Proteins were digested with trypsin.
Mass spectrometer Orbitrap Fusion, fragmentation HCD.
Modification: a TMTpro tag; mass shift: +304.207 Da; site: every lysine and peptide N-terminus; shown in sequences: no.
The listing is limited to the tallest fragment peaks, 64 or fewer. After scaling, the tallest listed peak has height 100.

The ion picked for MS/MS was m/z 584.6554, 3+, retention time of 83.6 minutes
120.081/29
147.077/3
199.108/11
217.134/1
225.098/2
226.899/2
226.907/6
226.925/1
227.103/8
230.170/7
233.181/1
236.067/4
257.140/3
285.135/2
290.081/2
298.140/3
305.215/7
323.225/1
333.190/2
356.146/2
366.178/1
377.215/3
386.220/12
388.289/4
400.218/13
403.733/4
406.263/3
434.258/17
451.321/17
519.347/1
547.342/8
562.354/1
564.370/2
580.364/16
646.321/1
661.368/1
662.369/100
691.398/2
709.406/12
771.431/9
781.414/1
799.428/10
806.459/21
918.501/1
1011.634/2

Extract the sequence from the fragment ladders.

Precursor at m/z 584.6554 and 3+, hence neutral mass 1750.944 Da.

Beginning at water plus a proton (19.018), read the y ions from the C-terminus:
y1 451.321: +432.303 = K(+304.21)
y2 580.364: +129.043 = E
y3 709.406: +129.042 = E
y4 806.459: +97.053 = P
Going from the last y ion to the whole peptide (MH+): 945.49 = a stretch of undetermined residues

b series (read from the N-terminus; start 1.007, a proton):
b1 434.258: +433.251 = E with the terminal +304.21
b2 547.342: +113.084 = L/I
b3 662.369: +115.027 = D
b4 799.428: +137.059 = H

b 799.428 plus y 806.459 differs from the neutral mass plus two protons by 147.07 = F

The peptide ELDHFPEEK is the match, with a theoretical mass of 1750.939 Da. Telling L from I takes more than these masses.

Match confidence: firm
Fragment ions:
120.08	imm F
199.11	internal-PE-CO
227.10	internal-PE
257.14	internal-HF-CO
285.14	internal-HF
305.22	intact tag
356.15	internal-PEE
366.18	internal-LDH
400.22	b4(2+)
403.73	y4(2+)
406.26	a1
434.26	b1
451.32	y1
519.35	a2
547.34	b2
562.35	y2-H2O
580.36	y2
662.37	b3
691.40	y3-H2O
709.41	y3
771.43	a4
781.41	b4-H2O
799.43	b4
806.46	y4